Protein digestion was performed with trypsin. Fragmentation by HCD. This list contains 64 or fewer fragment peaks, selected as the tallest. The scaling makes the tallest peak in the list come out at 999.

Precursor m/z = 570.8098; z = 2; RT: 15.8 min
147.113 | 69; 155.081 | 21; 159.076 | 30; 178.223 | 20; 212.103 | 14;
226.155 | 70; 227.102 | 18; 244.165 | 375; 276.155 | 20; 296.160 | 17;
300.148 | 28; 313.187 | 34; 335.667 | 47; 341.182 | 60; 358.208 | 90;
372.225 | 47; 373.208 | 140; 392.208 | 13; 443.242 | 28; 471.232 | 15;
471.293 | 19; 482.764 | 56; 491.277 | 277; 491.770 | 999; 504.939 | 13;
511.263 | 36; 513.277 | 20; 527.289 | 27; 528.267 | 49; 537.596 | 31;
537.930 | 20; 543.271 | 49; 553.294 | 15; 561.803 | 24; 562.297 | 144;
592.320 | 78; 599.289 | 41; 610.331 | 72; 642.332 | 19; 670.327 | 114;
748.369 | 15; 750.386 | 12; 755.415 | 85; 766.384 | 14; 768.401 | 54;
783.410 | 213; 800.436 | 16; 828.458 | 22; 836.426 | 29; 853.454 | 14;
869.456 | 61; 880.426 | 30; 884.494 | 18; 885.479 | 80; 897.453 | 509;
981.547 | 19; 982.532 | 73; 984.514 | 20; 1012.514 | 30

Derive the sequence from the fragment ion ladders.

Precursor neutral mass is 1139.605 Da (m/z 570.8098, charge state 2+).

y series, C-terminal residue first, counted from water plus a proton (19.018):
y1 147.113: +128.095 = K
y2 244.165: +97.052 = P
y3 358.208: +114.043 = N
y4 471.293: +113.085 = L/I
y ion 984.514: +513.221 = an open gap
End of the y ladder to MH+: 156.10 = R

b fragments, read from the N-terminus, starting with one proton (1.007):
b ion 471.232: +470.225 = an open gap
b ion 599.289: +128.057 = Q
b ion 670.327: +71.038 = A
b ion 783.410: +113.083 = L/I
b ion 897.453: +114.043 = N
Beyond the last b ion, up to the whole peptide (MH+, less water): 225.15 = a gap, perhaps K + P

b 471.232 plus y 984.514 differs from the neutral mass plus two protons by 314.13 = a gap, perhaps Q + W

What the steps support is R[gap 314.13]QALNPK; they leave the rest open. L = Leu or Ile.

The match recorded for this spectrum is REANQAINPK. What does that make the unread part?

The gap of 314.13 is EAN, calculated 314.123.
The whole peptide comes to 1139.605 Da, against 1139.605 measured.

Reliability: 0.99
Interpreted peaks: b8 (897.453), y2 (244.165), b7 (783.410), precursor-NH3++ (562.297), b6 (670.327), y3 (358.208), a7 (755.415), y2-H2O (226.155), y1 (147.113), a8 (869.456), y3-NH3 (341.182), b6++ (335.667), b5 (599.289), int QAI (313.187), b8-NH3 (880.426), b5++ (300.148), precursor-H2O++ (561.803), y9 (984.514), y4 (471.293), a6 (642.332), b4 (471.232), b7-NH3 (766.384), b7++ (392.208)